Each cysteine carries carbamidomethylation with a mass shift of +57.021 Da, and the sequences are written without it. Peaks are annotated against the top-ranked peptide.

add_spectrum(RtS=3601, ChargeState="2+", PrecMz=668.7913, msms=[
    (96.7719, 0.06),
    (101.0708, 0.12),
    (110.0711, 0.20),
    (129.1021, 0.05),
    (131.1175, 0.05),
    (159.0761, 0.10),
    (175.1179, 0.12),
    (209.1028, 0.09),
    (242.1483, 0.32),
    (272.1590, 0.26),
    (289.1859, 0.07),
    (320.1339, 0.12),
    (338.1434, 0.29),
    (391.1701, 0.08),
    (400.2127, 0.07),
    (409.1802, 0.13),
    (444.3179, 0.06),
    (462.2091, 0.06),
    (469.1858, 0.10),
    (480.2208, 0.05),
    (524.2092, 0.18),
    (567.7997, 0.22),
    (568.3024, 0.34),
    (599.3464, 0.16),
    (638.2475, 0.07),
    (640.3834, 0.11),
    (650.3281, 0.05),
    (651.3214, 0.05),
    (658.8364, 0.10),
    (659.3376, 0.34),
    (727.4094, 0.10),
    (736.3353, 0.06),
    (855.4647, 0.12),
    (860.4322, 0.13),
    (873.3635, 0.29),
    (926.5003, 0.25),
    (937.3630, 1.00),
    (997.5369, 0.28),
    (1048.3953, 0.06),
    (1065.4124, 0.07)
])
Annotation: [(175.12, "y1"), (638.25, "y6"), (937.36, "y9"), (469.19, "y9^2"), (1065.41, "y10"), (159.08, "b2"), (272.16, "b3"), (400.21, "b4"), (873.36, "y9-CH4SO"), (1048.40, "y10-NH3"), (524.21, "y10-H2O^2"), (101.07, "immonium Q")]
Leading candidate: SAIQPSDSDM(+15.99)GGR, medium

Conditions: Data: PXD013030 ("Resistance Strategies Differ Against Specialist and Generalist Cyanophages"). Peptides were generated by digestion with trypsin. Acquisition: HCD on Q Exactive.